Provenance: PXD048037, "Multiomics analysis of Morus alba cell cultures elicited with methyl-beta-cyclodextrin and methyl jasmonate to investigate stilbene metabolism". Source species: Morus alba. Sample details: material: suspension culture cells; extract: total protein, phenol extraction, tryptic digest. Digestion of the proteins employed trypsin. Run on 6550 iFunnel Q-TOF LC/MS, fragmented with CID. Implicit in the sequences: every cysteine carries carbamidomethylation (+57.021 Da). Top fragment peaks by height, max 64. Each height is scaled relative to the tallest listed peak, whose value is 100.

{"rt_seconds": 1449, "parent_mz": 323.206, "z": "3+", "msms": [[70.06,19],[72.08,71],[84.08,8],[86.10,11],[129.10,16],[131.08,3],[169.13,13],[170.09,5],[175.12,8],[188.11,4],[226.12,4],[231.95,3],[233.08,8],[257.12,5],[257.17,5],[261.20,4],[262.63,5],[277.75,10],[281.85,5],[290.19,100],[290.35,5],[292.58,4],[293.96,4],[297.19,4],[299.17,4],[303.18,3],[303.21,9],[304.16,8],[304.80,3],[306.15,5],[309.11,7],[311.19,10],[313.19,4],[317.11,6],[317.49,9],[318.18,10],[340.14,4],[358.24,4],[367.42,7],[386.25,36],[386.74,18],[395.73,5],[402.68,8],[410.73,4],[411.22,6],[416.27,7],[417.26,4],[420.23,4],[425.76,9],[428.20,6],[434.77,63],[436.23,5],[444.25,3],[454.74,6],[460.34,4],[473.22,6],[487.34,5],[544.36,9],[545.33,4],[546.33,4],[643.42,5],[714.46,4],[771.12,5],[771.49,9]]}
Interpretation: VPGAVGAIKR
Assignment confidence: very strong
Could also be: nothing close
Modifications: none; Elemental formula: C43H78N14O11; Calculated monoisotopic mass: 966.5974 Da; Neutral mass: 966.596 Da; Order not fixed by the main ion series: A7-I8
Ion assignments: imm. P = 70.06, imm. V = 72.08, imm. L/I = 86.10, a2 = 169.13, y1 = 175.12, internal PGA = 226.12, y9+++ = 290.19, y2 = 303.21, y8++ = 386.25, y9++ = 434.77, y4 = 487.34, y5 = 544.36, y6 = 643.42, y7 = 714.46, y8 = 771.49